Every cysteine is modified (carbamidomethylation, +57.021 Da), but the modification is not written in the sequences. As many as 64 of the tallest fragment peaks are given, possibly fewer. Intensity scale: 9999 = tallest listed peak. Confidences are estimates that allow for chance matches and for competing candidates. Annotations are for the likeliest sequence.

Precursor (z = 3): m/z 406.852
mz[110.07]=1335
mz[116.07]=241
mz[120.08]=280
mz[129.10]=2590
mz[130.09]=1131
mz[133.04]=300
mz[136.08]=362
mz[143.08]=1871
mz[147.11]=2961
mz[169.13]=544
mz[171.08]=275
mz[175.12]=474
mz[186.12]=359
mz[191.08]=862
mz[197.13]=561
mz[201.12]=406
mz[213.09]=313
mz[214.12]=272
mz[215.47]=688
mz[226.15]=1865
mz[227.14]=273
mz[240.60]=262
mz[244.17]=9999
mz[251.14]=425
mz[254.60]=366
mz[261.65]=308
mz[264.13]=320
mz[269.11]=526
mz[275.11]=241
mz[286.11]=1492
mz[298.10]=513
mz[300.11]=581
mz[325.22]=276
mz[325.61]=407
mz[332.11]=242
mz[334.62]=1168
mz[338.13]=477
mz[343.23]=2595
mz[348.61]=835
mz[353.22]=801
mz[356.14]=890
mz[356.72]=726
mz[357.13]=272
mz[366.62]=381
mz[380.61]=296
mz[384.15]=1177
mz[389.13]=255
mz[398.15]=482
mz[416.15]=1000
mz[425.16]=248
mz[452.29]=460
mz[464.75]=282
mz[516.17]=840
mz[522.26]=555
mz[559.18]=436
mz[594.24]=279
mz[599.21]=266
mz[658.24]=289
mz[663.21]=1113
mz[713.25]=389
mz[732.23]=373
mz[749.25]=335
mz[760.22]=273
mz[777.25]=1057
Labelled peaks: 147.11 (y(1) +K) | 244.17 (y(2) +P) | 343.23 (y(3) +V) | 356.14 (b(3) +SMH) | 516.17 (b(4) +C) | 663.21 (b(5) +M[Oxidation]) | 332.11 (b(5)++) | 777.25 (b(6) +N) | 389.13 (b(6)++) | 129.10 (y(1)-H2O) | 130.09 (y(1)-NH3) | 226.15 (y(2)-H2O) | 227.14 (y(2)-NH3) | 325.22 (y(3)-H2O) | 338.13 (b(3)-H2O) | 599.21 (b(5)-CH4SO) | 713.25 (b(6)-CH4SO) | 760.22 (b(6)-NH3) | 380.61 (b(6)-NH3++) | 191.08 (a(2)) | 749.25 (a(6)) | 169.13 (internal VP-CO) | 186.12 (internal NV-CO) | 197.13 (internal VP) | 214.12 (internal NV) | 269.11 (internal MH) | 298.10 (internal HC) | 559.18 (internal HCM[Oxidation]N) | 110.07 (imm(H)) | 133.04 (imm(C(cam)))
Interpretation: SMHCM[Oxidation]NVVPK
Estimated probability: 99%
Modifications: oxidation on M5
Stretches of unproven order: S1-H3

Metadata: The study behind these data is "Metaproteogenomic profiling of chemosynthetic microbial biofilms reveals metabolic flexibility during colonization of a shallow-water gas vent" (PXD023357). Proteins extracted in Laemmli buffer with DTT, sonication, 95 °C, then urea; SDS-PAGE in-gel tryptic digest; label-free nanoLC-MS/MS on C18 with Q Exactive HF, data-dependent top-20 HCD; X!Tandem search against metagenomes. Recorded for this sample: organism: microbial mat metagenome (Epsilon- and Gammaproteobacteria); material: filamentous microbial biofilm; setting: shallow-water marine gas vent, about 3 m depth; extract: total protein, Laemmli buffer and urea, in-gel trypsin digest; method: label-free nanoLC-MS/MS, C18, Q Exactive HF, data-dependent acquisition. Enzyme: trypsin.